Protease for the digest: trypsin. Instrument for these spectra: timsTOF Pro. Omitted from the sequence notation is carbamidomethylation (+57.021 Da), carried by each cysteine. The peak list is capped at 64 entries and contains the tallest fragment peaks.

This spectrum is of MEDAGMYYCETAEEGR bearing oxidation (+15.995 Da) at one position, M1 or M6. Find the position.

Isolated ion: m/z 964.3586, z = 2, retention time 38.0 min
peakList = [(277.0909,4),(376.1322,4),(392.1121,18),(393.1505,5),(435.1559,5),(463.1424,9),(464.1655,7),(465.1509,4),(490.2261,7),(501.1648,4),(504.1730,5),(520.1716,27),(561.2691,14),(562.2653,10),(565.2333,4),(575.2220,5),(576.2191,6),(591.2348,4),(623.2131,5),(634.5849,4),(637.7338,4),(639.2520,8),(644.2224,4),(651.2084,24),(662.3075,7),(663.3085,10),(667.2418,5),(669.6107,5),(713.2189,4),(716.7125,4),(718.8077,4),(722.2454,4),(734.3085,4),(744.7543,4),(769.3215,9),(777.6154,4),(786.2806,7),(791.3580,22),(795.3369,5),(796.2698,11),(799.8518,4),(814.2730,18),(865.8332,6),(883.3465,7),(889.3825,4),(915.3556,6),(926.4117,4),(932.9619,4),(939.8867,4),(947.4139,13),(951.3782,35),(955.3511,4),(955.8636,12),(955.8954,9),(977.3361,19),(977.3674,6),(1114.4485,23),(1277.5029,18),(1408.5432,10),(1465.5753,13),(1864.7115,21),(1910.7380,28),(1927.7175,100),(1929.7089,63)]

The location is M1: M[+15.9949]EDAGMYYCETAEEGR. What is seen for b3 at 392.1121, b5 at 520.1716 and y12 at 1465.5753 fits M1 and does not fit M6.

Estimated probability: 0.99
Fragment matches:
490.2261: y4
561.2691: y5
662.3075: y6
791.3580: y7
951.3782: y8
1114.4485: y9
1277.5029: y10
639.2520: y10++
1408.5432: y11
1465.5753: y12
392.1121: b3
463.1424: b4
520.1716: b5
651.2084: b6
814.2730: b7
977.3361: b8
796.2698: b7-H2O
435.1559: a4
623.2131: a6
786.2806: a7
955.3511: precursor-H2O++
955.8636: precursor-NH3++
1927.7175: precursor